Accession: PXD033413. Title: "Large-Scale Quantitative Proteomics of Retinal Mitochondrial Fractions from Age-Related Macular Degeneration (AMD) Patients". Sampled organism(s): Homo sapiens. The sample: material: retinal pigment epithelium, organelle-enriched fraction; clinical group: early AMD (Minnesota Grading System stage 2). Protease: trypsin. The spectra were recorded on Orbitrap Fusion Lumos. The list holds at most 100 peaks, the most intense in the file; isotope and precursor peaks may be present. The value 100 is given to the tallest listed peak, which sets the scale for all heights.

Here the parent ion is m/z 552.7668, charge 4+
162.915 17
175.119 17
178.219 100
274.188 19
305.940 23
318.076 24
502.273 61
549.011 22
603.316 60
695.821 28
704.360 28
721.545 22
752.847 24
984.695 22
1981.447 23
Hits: {"RKPGSHTHSASEDNTTNNVR": "high, 90%"}
PTMs: none; Theoretical neutral mass: 2207.0428 Da; Taxon: Homo sapiens; Observed mass: 2207.038 Da; Order not fixed by the main ion series: R1-D13
Peak annotations:
175.12	y1 +R
274.19	y2 +V
502.27	y4 +NN
603.32	y5 +T
704.36	y6 +T
695.82	b13²⁺
752.85	b14²⁺ +N